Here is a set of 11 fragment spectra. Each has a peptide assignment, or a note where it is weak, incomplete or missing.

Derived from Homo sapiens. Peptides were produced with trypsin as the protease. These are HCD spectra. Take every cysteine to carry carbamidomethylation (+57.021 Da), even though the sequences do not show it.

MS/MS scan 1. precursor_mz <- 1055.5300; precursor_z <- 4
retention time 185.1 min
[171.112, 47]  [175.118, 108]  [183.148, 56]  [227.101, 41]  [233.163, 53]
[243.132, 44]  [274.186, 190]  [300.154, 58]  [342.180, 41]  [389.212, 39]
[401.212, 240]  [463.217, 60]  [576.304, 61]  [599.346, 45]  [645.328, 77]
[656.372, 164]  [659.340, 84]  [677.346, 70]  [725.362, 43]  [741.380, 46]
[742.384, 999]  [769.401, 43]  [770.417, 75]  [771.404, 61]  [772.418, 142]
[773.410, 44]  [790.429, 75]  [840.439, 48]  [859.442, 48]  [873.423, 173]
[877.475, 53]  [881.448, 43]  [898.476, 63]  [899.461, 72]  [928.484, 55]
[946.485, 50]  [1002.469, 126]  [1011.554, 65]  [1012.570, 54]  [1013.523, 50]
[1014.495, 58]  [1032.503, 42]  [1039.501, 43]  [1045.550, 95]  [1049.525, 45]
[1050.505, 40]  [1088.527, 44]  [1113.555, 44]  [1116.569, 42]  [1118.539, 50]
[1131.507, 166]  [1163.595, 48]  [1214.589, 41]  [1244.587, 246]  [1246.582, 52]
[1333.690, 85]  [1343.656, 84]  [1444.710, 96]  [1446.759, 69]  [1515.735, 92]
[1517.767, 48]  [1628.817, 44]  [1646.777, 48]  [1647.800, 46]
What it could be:
#1 NADVELQ(+0.98)QRAVEYLTLSSVASTDVLATVLEEMPPFPER: 25%
#2 NADVELQQ(+0.98)RAVEYLTLSSVASTDVLATVLEEMPPFPER: 25%
#3 N(+0.98)ADVELQQRAVEYLTLSSVASTDVLATVLEEMPPFPER: 20%
#4 NADVELQQRAVEYLTLSSVASTDVLATVLEEMPPFPER via the M+1 peak: 20%
Peak annotations under the best match: 175.118 -> y1; 401.212 -> y3; 645.328 -> y5; 742.384 -> y6; 873.423 -> y7; 1002.469 -> y8; 1131.507 -> y9; 1244.587 -> y10; 1343.656 -> y11; 1444.710 -> y12; 1515.735 -> y13; 1628.817 -> y14; 725.362 -> y6-NH3; 171.112 -> internal AV; 227.101 -> internal PE; 243.132 -> internal EL; 300.154 -> internal AVE; 342.180 -> internal PPF; 463.217 -> internal AVEY

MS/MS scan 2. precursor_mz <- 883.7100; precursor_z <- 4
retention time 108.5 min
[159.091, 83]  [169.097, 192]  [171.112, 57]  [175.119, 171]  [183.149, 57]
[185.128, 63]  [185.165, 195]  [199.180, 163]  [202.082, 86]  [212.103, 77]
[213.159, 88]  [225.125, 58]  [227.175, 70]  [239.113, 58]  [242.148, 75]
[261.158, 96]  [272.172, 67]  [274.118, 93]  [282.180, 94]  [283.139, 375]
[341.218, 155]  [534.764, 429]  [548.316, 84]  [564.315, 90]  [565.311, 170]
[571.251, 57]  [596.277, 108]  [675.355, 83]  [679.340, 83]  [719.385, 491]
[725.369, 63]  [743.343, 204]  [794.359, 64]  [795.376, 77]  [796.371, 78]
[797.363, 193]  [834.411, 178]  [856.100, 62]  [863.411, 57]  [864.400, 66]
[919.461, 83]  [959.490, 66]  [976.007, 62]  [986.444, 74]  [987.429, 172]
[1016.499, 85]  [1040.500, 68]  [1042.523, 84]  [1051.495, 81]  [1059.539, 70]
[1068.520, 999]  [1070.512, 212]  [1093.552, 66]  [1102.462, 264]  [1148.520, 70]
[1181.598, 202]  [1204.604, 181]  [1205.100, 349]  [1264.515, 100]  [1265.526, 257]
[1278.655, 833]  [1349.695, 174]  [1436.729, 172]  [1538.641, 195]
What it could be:
#1 VIQAQTAFSANPANPAILSEASAPIPHDGNLYPR via the M+1 peak: 90%
Calculated mass: 3529.7954 Da
Peak annotations: 175.119 -> y1; 272.172 -> y2; 548.316 -> y4; 719.385 -> y6; 834.411 -> y7; 1068.520 -> y9; 534.764 -> y9 2+; 1181.598 -> y10; 1278.655 -> y11; 1349.695 -> y12; 675.355 -> y12 2+; 1436.729 -> y13; 213.159 -> b2; 341.218 -> b3; 1051.495 -> y9-NH3; 185.165 -> a2; 169.097 -> internal PA; 185.128 -> internal AI; 199.180 -> internal IL-CO; 212.103 -> internal NP; 227.175 -> internal IL; 242.148 -> internal IQ; 282.180 -> internal PAI; 283.139 -> internal ANP; 564.315 -> internal PANPAI

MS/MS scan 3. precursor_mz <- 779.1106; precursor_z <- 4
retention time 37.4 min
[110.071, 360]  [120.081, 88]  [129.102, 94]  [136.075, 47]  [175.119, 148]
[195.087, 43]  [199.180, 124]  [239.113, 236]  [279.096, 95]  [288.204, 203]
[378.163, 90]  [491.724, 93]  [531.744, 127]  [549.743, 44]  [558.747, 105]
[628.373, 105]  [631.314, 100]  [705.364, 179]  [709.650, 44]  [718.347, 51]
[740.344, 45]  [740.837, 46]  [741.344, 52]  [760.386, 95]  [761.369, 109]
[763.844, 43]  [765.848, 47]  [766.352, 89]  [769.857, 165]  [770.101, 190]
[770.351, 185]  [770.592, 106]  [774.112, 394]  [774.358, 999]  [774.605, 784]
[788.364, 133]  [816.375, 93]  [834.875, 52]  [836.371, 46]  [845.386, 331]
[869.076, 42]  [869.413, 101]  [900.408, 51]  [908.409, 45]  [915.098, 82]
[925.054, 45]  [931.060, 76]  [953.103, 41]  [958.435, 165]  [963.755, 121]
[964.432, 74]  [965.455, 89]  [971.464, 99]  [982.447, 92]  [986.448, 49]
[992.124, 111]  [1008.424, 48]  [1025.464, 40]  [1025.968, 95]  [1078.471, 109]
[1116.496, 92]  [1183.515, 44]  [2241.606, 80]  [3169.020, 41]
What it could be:
#1 HTM(+15.99)HVGRGGDVFGDTSFLSNHGGSSGSTHR: 90%
Calculated mass: 3112.3918 Da
Peak annotations: 175.119 -> y1; 788.364 -> y8; 845.386 -> y9; 982.447 -> y10; 491.724 -> y10 2+; 1183.515 -> y12; 765.848 -> y15 2+; 816.375 -> y16 2+; 1025.464 -> y20 2+; 741.344 -> y22 3+; 239.113 -> b2; 770.351 -> y8-H2O; 964.432 -> y10-H2O; 1078.471 -> y11-H2O; 900.408 -> b17-H2O 2+; 774.605 -> p-H2O 4+; 110.071 -> imm H; 120.081 -> imm F; 1025.968 -> y20 2+ isotope

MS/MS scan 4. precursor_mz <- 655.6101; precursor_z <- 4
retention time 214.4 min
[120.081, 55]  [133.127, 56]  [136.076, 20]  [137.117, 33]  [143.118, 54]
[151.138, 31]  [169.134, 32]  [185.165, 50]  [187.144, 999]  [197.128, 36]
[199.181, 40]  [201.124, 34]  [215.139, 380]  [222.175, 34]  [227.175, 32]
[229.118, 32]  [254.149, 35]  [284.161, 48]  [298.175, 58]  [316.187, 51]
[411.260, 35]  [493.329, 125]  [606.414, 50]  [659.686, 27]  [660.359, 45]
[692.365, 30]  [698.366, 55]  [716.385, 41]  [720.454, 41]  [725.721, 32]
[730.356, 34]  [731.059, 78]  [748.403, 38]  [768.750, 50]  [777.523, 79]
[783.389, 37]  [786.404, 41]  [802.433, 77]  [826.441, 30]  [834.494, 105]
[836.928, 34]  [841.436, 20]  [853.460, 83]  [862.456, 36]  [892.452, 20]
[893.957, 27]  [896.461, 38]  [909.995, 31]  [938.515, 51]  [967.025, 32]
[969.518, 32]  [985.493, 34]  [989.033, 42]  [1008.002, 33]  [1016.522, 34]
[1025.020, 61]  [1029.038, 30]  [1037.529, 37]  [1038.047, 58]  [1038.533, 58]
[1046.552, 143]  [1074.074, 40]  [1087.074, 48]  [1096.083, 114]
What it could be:
#1 TLTIVDTGIGM(+15.99)TKADLINNLGTITK: 90%
Calculated mass: 2618.4201 Da
Peak annotations: 853.460 -> y16 2+; 909.995 -> y17 2+; 938.515 -> y18 2+; 989.033 -> y19 2+; 659.686 -> y19 3+; 1046.552 -> y20 2+; 1096.083 -> y21 2+; 731.059 -> y21 3+; 768.750 -> y22 3+; 802.433 -> y23 3+; 215.139 -> b2; 316.187 -> b3; 1037.529 -> y20-H2O 2+; 1038.047 -> y20-NH3 2+; 1087.074 -> y21-H2O 2+; 197.128 -> b2-H2O; 298.175 -> b3-H2O; 411.260 -> b4-H2O; 187.144 -> a2; 199.181 -> internal LI-CO; 201.124 -> internal DL-CO; 227.175 -> internal LI; 229.118 -> internal DL

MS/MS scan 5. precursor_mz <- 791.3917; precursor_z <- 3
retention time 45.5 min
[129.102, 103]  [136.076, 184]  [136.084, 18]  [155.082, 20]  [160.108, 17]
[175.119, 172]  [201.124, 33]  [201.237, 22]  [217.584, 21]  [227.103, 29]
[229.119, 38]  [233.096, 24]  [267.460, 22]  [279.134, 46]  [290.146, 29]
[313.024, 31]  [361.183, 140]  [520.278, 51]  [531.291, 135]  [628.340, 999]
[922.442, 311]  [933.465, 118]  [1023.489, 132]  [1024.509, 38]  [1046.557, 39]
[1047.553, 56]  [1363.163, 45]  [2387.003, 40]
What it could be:
#1 KDLYANNVLSGGTTM(+15.99)YPGIADR: 65%
#2 (+43.01)-KDLYANTVLSGGSTMYPGIADR: 25%
Peak annotations under the best match: 175.119 -> y1; 290.146 -> y2; 361.183 -> y3; 531.291 -> y5; 628.340 -> y6; 520.278 -> b4; 227.103 -> b2-NH3; 155.082 -> internal PG; 201.124 -> internal LS; 229.119 -> internal DL; 136.076 -> imm Y

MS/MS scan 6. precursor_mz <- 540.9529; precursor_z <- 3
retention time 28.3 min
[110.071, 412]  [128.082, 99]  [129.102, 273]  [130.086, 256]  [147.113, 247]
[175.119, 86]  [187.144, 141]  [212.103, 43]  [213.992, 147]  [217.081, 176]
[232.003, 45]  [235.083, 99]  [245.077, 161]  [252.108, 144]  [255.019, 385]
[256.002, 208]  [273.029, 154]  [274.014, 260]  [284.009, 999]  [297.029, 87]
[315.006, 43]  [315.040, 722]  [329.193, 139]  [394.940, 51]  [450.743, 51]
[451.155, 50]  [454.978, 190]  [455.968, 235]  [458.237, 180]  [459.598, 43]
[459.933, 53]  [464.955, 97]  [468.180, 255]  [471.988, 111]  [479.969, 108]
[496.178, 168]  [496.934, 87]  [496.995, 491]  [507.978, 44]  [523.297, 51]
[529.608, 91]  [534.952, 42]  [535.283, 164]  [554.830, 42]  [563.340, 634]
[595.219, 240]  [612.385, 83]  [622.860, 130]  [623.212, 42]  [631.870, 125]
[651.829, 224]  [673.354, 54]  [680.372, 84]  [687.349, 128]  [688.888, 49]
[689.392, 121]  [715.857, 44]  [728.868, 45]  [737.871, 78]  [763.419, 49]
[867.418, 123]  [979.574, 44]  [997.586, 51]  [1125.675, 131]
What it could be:
#1 DENHPNLIRVNATK: 90%
Calculated mass: 1619.8380 Da
Peak annotations: 147.113 -> y1; 1125.675 -> y10; 563.340 -> y10 2+; 631.870 -> y11 2+; 688.888 -> y12 2+; 459.598 -> y12 3+; 245.077 -> b2; 496.178 -> b4; 651.829 -> b11 2+; 687.349 -> b12 2+; 737.871 -> b13 2+; 129.102 -> y1-H2O; 130.086 -> y1-NH3; 554.830 -> y10-NH3 2+; 622.860 -> y11-H2O 2+; 680.372 -> y12-NH3 2+; 728.868 -> b13-H2O 2+; 217.081 -> a2; 468.180 -> a4; 534.952 -> p-H2O 3+; 535.283 -> p-NH3 3+; 110.071 -> imm H; 459.933 -> y12 3+ isotope

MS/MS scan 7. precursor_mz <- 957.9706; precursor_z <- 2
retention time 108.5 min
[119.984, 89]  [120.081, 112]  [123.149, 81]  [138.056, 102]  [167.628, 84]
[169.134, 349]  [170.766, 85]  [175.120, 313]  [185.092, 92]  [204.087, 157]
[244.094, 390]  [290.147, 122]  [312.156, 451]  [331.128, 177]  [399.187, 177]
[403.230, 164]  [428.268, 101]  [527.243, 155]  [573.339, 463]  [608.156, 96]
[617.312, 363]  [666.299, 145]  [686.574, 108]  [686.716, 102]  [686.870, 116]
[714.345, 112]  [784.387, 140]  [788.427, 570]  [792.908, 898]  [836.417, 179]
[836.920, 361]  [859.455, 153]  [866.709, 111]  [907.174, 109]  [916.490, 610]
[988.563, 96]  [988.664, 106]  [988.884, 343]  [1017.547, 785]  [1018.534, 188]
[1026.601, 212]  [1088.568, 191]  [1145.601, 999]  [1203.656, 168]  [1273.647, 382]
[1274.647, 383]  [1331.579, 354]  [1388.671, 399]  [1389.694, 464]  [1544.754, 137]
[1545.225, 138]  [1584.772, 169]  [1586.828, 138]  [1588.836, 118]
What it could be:
#1 N(+0.98)QSPVDQGATGASQGLLDR: 60%
#2 NQ(+0.98)SPVDQGATGASQGLLDR: 40%
Peak annotations under the best match: 175.120 -> y1; 290.147 -> y2; 403.230 -> y3; 573.339 -> y5; 788.427 -> y7; 859.455 -> y8; 916.490 -> y9; 1017.547 -> y10; 1088.568 -> y11; 1145.601 -> y12; 1273.647 -> y13; 1388.671 -> y14; 1584.772 -> y16; 792.908 -> y16 2+; 836.417 -> y17 2+; 244.094 -> b2; 331.128 -> b3; 527.243 -> b5; 784.387 -> y16-NH3 2+; 185.092 -> internal SP; 312.156 -> internal PVD; 399.187 -> internal SPVD; 1274.647 -> y13 isotope

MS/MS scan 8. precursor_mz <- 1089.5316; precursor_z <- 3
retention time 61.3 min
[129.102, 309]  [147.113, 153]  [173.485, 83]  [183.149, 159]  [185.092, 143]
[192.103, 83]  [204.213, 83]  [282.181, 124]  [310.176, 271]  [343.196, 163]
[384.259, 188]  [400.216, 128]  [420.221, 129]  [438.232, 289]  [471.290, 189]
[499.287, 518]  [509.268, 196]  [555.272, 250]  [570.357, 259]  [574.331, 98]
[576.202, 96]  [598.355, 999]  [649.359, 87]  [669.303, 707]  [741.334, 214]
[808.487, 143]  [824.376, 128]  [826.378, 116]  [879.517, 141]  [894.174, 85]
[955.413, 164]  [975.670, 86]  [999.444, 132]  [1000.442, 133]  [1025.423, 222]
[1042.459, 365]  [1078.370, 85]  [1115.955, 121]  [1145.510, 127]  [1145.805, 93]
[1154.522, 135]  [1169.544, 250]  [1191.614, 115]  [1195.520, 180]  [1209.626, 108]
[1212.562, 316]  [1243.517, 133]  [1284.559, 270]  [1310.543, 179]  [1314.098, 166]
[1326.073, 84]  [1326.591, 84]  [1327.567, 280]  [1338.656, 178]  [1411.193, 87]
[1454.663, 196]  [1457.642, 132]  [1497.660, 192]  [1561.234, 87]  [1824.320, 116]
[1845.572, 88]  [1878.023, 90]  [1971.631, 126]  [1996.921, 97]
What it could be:
#1 VDKGVVPLAGTDGETTTQGLDGLSER(+0.98)CAQYK: 95%
Calculated mass: 3265.5773 Da
Peak annotations: 147.113 -> y1; 310.176 -> y2; 438.232 -> y3; 509.268 -> y4; 669.303 -> y5; 826.378 -> y6; 955.413 -> y7; 1042.459 -> y8; 1212.562 -> y10; 1327.567 -> y11; 343.196 -> b3; 400.216 -> b4; 499.287 -> b5; 598.355 -> b6; 808.487 -> b8; 879.517 -> b9; 1209.626 -> b13; 1338.656 -> b14; 129.102 -> y1-H2O; 420.221 -> y3-H2O; 1025.423 -> y8-NH3; 1195.520 -> y10-NH3; 1310.543 -> y11-NH3; 1326.591 -> y25-NH3 2+; 192.103 -> b4-NH3 2+; 1191.614 -> b13-H2O; 471.290 -> a5; 570.357 -> a6; 282.181 -> internal PLA; 384.259 -> internal KGVV; 555.272 -> internal PLAGTD

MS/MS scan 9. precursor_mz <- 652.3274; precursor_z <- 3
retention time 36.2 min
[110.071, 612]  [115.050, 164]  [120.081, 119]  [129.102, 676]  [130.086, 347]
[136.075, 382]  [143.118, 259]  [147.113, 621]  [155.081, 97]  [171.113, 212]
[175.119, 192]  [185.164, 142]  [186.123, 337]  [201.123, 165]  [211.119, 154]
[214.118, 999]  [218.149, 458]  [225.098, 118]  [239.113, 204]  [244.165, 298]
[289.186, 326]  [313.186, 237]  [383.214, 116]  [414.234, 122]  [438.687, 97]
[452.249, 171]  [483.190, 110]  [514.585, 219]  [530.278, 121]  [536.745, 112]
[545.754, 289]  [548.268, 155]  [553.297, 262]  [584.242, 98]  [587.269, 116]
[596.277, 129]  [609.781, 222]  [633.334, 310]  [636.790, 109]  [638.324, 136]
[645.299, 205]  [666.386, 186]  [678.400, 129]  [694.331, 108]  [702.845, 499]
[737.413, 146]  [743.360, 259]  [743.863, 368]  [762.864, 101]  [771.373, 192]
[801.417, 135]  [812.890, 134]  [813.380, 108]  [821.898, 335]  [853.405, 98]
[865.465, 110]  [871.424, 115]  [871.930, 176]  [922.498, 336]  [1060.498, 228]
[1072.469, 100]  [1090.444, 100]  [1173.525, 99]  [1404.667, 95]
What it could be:
#1 (+43.01)-AVVTHSSGNHGQALTYAAK: 99%
Calculated mass: 1953.9657 Da
Peak annotations: 147.113 -> y1; 218.149 -> y2; 289.186 -> y3; 452.249 -> y4; 553.297 -> y5; 666.386 -> y6; 737.413 -> y7; 922.498 -> y9; 530.278 -> y10 2+; 702.845 -> y14 2+; 771.373 -> y15 2+; 821.898 -> y16 2+; 548.268 -> y16 3+; 871.424 -> y17 2+; 115.050 -> b1; 214.118 -> b2; 313.186 -> b3; 414.234 -> b4; 638.324 -> b6; 545.754 -> b11 2+; 609.781 -> b12 2+; 645.299 -> b13 2+; 129.102 -> y1-H2O; 130.086 -> y1-NH3; 201.123 -> y2-NH3; 694.331 -> y14-NH3 2+; 762.864 -> y15-NH3 2+; 812.890 -> y16-H2O 2+; 813.380 -> y16-NH3 2+; 536.745 -> b11-H2O 2+; 636.790 -> b13-NH3 2+; 743.360 -> b15-H2O 2+; 186.123 -> a2; 211.119 -> internal TH-CO; 225.098 -> internal HS; 239.113 -> internal TH; 110.071 -> imm H; 136.075 -> imm Y; 743.863 -> b15-H2O 2+ isotope; 871.930 -> y17 2+ isotope

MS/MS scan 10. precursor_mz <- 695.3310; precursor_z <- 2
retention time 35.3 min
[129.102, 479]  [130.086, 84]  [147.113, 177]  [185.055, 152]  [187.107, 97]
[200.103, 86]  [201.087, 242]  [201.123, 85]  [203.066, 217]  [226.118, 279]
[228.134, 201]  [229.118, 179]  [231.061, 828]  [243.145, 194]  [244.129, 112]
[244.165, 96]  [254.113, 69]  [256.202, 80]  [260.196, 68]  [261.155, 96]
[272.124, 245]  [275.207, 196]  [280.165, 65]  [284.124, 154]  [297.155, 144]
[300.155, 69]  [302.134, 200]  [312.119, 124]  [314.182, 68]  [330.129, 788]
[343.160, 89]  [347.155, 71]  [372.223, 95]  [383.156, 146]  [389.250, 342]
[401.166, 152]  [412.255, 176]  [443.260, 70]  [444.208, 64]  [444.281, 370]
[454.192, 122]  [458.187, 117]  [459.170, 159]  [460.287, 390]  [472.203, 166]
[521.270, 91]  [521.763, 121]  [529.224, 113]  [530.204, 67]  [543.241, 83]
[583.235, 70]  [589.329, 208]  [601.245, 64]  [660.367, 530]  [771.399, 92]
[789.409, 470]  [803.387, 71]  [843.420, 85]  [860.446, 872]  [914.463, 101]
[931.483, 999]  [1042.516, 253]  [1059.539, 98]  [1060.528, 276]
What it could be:
#1 DDVQ(+0.98)AAEAEANKK: 98%
Calculated mass: 1388.6420 Da
Peak annotations: 147.113 -> y1; 275.207 -> y2; 389.250 -> y3; 460.287 -> y4; 589.329 -> y5; 660.367 -> y6; 789.409 -> y7; 860.446 -> y8; 931.483 -> y9; 1060.528 -> y10; 231.061 -> b2; 330.129 -> b3; 459.170 -> b4; 530.204 -> b5; 601.245 -> b6; 129.102 -> y1-H2O; 130.086 -> y1-NH3; 372.223 -> y3-NH3; 443.260 -> y4-NH3; 771.399 -> y7-H2O; 843.420 -> y8-NH3; 914.463 -> y9-NH3; 1042.516 -> y10-H2O; 521.763 -> y10-H2O 2+; 312.119 -> b3-H2O; 583.235 -> b6-H2O; 203.066 -> a2; 302.134 -> a3; 201.087 -> internal Q(+0.98)A; 201.123 -> internal VQ(+0.98)-CO; 229.118 -> internal VQ(+0.98); 243.145 -> internal NK; 272.124 -> internal Q(+0.98)AA; 300.155 -> internal VQ(+0.98)A; 314.182 -> internal ANK; 343.160 -> internal AAEA; 401.166 -> internal Q(+0.98)AAE

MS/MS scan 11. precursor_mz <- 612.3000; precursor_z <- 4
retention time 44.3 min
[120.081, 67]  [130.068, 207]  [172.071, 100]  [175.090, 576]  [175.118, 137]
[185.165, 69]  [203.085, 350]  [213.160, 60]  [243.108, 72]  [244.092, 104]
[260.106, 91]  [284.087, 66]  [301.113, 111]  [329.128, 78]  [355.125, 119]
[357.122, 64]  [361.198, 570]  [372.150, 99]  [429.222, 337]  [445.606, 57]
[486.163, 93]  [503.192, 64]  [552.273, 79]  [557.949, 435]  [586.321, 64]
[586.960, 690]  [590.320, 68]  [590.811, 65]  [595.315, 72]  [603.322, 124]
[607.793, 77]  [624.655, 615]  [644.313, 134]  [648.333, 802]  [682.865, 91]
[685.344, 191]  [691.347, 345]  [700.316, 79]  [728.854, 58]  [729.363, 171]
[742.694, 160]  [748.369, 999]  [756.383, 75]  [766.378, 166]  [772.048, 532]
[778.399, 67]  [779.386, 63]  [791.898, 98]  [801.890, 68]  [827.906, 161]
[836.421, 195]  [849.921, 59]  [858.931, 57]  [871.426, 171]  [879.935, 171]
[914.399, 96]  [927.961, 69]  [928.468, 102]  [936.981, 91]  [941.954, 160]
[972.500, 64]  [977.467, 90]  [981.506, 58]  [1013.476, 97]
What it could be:
#1 MAGNEALSPTSPFREGRPGEWR via the M+1 peak: 90%
Calculated mass: 2444.1655 Da
Peak annotations: 175.118 -> y1; 361.198 -> y2; 644.313 -> y5; 429.222 -> y7 2+; 836.421 -> y14 2+; 557.949 -> y14 3+; 879.935 -> y15 2+; 586.960 -> y15 3+; 624.655 -> y16 3+; 648.333 -> y17 3+; 691.347 -> y18 3+; 729.363 -> y19 3+; 748.369 -> y20 3+; 772.048 -> y21 3+; 203.085 -> b2; 260.106 -> b3; 503.192 -> b5; 685.344 -> y11-NH3 2+; 728.854 -> y12-NH3 2+; 779.386 -> y13-NH3 2+; 827.906 -> y14-NH3 2+; 871.426 -> y15-NH3 2+; 927.961 -> y16-NH3 2+; 357.122 -> b4-NH3; 486.163 -> b5-NH3; 175.090 -> a2; 607.793 -> p-NH3 4+; 172.071 -> internal GN; 243.108 -> internal AGN; 244.092 -> internal NE; 301.113 -> internal GNE; 372.150 -> internal AGNE; 120.081 -> imm F; 928.468 -> y16-NH3 2+ isotope